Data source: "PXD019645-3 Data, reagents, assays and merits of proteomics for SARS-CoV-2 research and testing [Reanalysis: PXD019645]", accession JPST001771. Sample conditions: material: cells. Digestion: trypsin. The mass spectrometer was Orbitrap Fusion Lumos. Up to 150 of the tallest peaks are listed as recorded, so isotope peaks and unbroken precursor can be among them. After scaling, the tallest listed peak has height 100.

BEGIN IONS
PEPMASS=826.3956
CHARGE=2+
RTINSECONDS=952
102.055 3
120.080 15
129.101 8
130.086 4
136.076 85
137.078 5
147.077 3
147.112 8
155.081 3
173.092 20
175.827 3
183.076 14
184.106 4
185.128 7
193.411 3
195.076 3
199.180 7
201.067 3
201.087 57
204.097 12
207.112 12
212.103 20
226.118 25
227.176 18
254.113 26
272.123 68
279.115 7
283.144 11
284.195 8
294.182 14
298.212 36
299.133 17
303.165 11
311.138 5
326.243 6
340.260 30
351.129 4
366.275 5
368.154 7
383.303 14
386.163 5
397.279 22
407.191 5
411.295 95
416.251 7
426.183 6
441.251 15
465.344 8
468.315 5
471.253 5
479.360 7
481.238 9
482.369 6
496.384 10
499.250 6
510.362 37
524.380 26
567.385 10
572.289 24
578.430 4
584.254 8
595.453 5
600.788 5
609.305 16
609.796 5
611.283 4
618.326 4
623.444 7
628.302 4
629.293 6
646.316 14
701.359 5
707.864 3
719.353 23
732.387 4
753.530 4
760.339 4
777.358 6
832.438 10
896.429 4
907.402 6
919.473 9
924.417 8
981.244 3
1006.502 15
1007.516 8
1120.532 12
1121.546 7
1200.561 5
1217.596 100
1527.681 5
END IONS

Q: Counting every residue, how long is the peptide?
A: It has 14 residues.

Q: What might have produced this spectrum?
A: EAAYPNSSLFMFFK
ID confidence: 99%

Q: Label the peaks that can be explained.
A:
147.112,y1
294.182,y2
441.251,y3
572.289,y4
719.353,y5
832.438,y6
919.473,y7
1006.502,y8
1120.532,y9
1217.596,y10
609.305,y10²⁺
201.087,b2
272.123,b3
129.101,y1-H2O
130.086,y1-NH3
1200.561,y10-NH3
600.788,y10-NH3²⁺
183.076,b2-H2O
254.113,b3-H2O
102.055,a1
173.092,a2
184.106,internal-PN-CO
212.103,internal-PN
279.115,internal-FM
299.133,internal-PNS
386.163,internal-PNSS
426.183,internal-FMF
499.250,internal-PNSSL
646.316,internal-PNSSLF
120.080,Imm-F
136.076,Imm-Y
137.078,Imm-Y 13C

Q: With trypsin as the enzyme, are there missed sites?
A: Zero missed sites.

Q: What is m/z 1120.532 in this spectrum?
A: The peak at m/z 1120.532 comes from y9, that is, the last 9 residues (NSSLFMFFK), charge 1+.

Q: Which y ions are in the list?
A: y1, y2, y3, y4, y5, y6, y7, y8, y9 and y10.

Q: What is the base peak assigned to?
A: Identity of m/z 1217.596: y10 - the last 10 residues (PNSSLFMFFK), charge 1+.